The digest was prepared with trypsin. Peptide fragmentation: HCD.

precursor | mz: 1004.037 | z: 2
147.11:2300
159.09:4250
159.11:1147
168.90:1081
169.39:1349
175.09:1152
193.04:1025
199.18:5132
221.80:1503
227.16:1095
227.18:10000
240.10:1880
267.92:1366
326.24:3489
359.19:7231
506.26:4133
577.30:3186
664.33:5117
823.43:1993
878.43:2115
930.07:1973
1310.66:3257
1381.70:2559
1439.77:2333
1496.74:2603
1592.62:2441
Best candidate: ILVWNAYQELLSAFPDK (99%)
PTMs: none; Intensity explained: 67%; Backbone bonds with an ion: 9 of 16; Precursor neutral mass: 2006.059 Da; Residues the ladder does not order: W4-N5, Y7-L11, P15-D16
Annotation: b2 = 227.18, y3 = 359.19, a2 = 199.18, y6 = 664.33, imm W = 159.09, y4 = 506.26, b3 = 326.24, y11 = 1310.66, y5 = 577.30, y12 = 1381.70, y1 = 147.11